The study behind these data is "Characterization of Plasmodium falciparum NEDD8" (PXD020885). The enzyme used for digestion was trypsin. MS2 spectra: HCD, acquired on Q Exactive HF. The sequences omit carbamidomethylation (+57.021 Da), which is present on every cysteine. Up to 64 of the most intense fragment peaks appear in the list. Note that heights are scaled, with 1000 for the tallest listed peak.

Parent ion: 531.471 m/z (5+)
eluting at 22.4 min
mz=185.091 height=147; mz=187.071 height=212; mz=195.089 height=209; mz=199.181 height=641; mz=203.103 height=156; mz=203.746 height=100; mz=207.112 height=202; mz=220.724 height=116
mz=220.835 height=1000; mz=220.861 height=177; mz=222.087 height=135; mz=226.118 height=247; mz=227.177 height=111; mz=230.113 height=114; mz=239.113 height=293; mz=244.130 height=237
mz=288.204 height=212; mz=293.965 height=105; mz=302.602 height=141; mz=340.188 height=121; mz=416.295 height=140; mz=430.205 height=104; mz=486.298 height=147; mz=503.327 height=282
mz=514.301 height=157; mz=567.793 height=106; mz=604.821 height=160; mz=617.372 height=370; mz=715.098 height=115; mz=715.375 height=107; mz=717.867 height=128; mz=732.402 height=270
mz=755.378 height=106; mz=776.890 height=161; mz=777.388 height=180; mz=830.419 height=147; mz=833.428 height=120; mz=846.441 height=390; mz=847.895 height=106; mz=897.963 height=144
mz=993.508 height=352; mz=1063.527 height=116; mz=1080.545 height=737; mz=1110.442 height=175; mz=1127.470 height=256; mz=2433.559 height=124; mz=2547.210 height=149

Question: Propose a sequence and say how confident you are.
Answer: VATTGEWDKLTQDKSFNDNSKIR
Est. probability: 0.99

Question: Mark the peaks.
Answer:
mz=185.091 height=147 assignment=?; mz=187.071 height=212 assignment=?; mz=195.089 height=209 assignment=?; mz=199.181 height=641 assignment=?; mz=203.103 height=156 assignment=?; mz=203.746 height=100 assignment=?; mz=207.112 height=202 assignment=?; mz=220.724 height=116 assignment=?
mz=220.835 height=1000 assignment=?; mz=220.861 height=177 assignment=?; mz=222.087 height=135 assignment=?; mz=226.118 height=247 assignment=?; mz=227.177 height=111 assignment=?; mz=230.113 height=114 assignment=?; mz=239.113 height=293 assignment=?; mz=244.130 height=237 assignment=?
mz=288.204 height=212 assignment=y_2; mz=293.965 height=105 assignment=?; mz=302.602 height=141 assignment=?; mz=340.188 height=121 assignment=?; mz=416.295 height=140 assignment=y_3; mz=430.205 height=104 assignment=int(WDK); mz=486.298 height=147 assignment=y_4-NH3; mz=503.327 height=282 assignment=y_4
mz=514.301 height=157 assignment=?; mz=567.793 height=106 assignment=?; mz=604.821 height=160 assignment=y_10^2; mz=617.372 height=370 assignment=y_5; mz=715.098 height=115 assignment=?; mz=715.375 height=107 assignment=y_6-NH3; mz=717.867 height=128 assignment=?; mz=732.402 height=270 assignment=y_6
mz=755.378 height=106 assignment=?; mz=776.890 height=161 assignment=y_13^2; mz=777.388 height=180 assignment=y_13^2 13C; mz=830.419 height=147 assignment=?; mz=833.428 height=120 assignment=y_14^2; mz=846.441 height=390 assignment=y_7; mz=847.895 height=106 assignment=?; mz=897.963 height=144 assignment=?
mz=993.508 height=352 assignment=y_8; mz=1063.527 height=116 assignment=y_9-NH3; mz=1080.545 height=737 assignment=y_9; mz=1110.442 height=175 assignment=?; mz=1127.470 height=256 assignment=?; mz=2433.559 height=124 assignment=?; mz=2547.210 height=149 assignment=?

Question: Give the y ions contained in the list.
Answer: y2, y3, y4, y5, y6, y7, y8, y9, y10, y13 and y14.